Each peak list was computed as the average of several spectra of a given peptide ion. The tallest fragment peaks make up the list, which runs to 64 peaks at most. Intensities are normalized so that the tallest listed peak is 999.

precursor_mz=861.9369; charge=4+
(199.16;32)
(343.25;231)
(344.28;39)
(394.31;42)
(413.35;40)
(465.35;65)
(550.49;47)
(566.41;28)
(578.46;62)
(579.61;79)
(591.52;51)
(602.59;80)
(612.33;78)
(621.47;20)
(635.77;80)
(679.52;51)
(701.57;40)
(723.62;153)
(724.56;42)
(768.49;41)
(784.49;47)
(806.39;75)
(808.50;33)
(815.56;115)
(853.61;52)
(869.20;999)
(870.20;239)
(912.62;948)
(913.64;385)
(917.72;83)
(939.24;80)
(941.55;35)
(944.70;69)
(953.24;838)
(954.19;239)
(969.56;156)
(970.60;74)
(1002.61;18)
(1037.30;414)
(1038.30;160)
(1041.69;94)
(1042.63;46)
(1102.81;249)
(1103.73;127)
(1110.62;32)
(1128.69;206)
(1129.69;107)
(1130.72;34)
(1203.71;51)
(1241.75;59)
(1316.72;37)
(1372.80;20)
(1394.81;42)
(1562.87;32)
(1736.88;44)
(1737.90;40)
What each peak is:
815.56: y8
912.62: y9 +P
1041.69: y10 +E
1128.69: y11 +S
1241.75: y12 +L
1372.80: y13 +M
343.25: b3 +ARD
969.56: b9
1203.71: b11 +PH
602.59: b11²⁺
1316.72: b12 +I
723.62: b13²⁺ +E
1736.88: b15 +YQ
869.20: b15²⁺
917.72: b16²⁺ +P
953.24: b17²⁺ +A
635.77: b17³⁺
1037.30: b19²⁺ +PA
1102.81: b20²⁺ +M
1110.62: y11-H2O
941.55: a9
913.64: y9 iso1
970.60: b9 iso1
1042.63: y10 iso1
1129.69: y11 iso1
1737.90: b15 iso1
Peptide: ARDPPTPAYPHIEYQPAPAMLSEPPQAALTSK
Conf.: high, 99%
Competing matches: none in contention
Formula: C155H238N40O47S | Monoisotopic mass: 3443.7184 Da | Share of listed intensity explained: 74% | Bonds covered: 14 of 31

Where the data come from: Organism(s): Zea mays. Fragmentation = HCD. Fragment m/z values are accurate only to about 0.5.